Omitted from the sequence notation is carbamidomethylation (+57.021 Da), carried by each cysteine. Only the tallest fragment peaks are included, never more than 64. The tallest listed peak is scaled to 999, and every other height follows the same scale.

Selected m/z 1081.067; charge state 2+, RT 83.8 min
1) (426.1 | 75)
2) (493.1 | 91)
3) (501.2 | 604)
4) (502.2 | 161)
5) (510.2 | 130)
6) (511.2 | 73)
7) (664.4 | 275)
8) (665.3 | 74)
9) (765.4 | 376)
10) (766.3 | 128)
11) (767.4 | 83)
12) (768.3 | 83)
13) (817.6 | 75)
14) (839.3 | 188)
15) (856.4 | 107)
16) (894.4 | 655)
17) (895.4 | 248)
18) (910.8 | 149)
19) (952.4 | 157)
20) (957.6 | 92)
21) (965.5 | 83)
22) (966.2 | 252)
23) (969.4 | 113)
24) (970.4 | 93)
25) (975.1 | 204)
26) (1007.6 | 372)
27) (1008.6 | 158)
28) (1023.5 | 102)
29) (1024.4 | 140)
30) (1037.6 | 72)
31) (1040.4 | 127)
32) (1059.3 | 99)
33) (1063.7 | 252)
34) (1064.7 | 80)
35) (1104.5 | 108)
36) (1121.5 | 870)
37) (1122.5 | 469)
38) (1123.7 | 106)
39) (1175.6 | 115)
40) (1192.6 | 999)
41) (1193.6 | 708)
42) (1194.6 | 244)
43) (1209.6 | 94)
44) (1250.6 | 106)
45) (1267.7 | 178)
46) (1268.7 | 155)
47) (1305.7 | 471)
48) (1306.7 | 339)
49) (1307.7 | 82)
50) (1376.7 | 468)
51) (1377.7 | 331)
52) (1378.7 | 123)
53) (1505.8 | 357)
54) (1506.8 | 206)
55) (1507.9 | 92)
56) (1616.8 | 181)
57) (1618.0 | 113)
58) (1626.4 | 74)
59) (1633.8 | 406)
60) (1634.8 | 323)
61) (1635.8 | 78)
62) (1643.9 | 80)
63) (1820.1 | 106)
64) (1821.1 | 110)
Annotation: 501.2 y4; 664.4 y5 +Y; 765.4 y6 +T; 894.4 y7 +E; 1007.6 y8 +I; 1121.5 y9 +N; 1192.6 y10 +A; 1305.7 y11 +L; 1376.7 y12 +A; 1505.8 y13 +E; 1633.8 y14 +Q; 817.6 y14^2; 856.4 b8; 969.4 b9 +L; 1040.4 b10 +A; 1267.7 b12 +NI; 1104.5 y9-NH3; 1175.6 y10-NH3; 1616.8 y14-NH3; 965.5 y17-H2O^2; 510.2 b5-H2O; 839.3 b8-NH3; 952.4 b9-NH3; 1023.5 b10-NH3; 1250.6 b12-NH3; 502.2 y4 13C; 665.3 y5 13C; 766.3 y6 13C; 895.4 y7 13C; 1008.6 y8 13C; 1122.5 y9 13C; 1193.6 y10 13C; 1268.7 b12 13C; 1306.7 y11 13C; 1377.7 y12 13C; 1506.8 y13 13C; 1618.0 y14-NH3 13C; 1634.8 y14 13C
Matches:
* NVQSVQEALANIETYPTKR (confident, 99%)
Mods: none; Molecular formula: C93H153N27O32; Theoretical neutral mass: 2160.1175 Da; Share of listed intensity explained: 78%; Residues the ladder does not order: N1-V5, P16-R19

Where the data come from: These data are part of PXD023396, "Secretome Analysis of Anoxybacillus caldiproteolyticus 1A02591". This one is from Thermaerobacillus caldiproteolyticus. The sample: strain: 1A02591; material: culture supernatant (secretome); medium: casein medium (0.3% casein, 0.2% yeast extract, artificial seawater, pH 7.5); time: 12 h growth at 55°C; extract: TCA/acetone precipitated proteins, trypsin digest; genome: JAEILW000000000. Proteolytic enzyme: trypsin. Fragmentation was carried out by CID, with LTQ Orbitrap Elite as the instrument. Low-resolution MS/MS; allow 0.5 m/z on fragment masses.